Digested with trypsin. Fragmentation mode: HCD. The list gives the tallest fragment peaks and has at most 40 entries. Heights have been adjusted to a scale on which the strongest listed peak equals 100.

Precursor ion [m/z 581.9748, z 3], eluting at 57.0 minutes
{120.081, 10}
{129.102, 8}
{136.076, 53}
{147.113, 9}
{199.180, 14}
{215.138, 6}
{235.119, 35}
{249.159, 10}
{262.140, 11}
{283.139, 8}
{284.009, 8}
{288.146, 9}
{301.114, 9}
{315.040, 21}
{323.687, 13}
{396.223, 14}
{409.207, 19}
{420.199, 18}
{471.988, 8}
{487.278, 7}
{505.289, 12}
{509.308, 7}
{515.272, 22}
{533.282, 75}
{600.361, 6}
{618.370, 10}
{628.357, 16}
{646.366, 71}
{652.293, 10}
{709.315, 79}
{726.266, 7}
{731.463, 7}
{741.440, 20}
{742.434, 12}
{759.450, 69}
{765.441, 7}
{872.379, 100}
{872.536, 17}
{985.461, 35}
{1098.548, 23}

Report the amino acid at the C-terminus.
The residue is lysine (K).

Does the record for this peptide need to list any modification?
None.

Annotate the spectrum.
imm F 120.08
y1-18 129.10
imm Y 136.08
y1 147.11
b2 235.12
y2 262.14
internal-PAN 283.14
b3-18 288.15
internal-GNE 301.11
b6^2 323.69
internal-PANL 396.22
y3 409.21
b4 420.20
a5 505.29
internal-PANLI 509.31
b5-18 515.27
b5 533.28
a6 618.37
b6-18 628.36
b6 646.37
y5 652.29
y6 709.32
b7-18 741.44
b7 759.45
y7 872.38
b8 872.54
y8 985.46
y9 1098.55

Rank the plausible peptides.
HPANLILIYGNEFDK
Conf.: near certain
Could also be: n/a

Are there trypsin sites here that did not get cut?
It has none.

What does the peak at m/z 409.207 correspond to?
The ion observed at m/z 409.207 is y3. It represents the last 3 residues (FDK), charge 1+.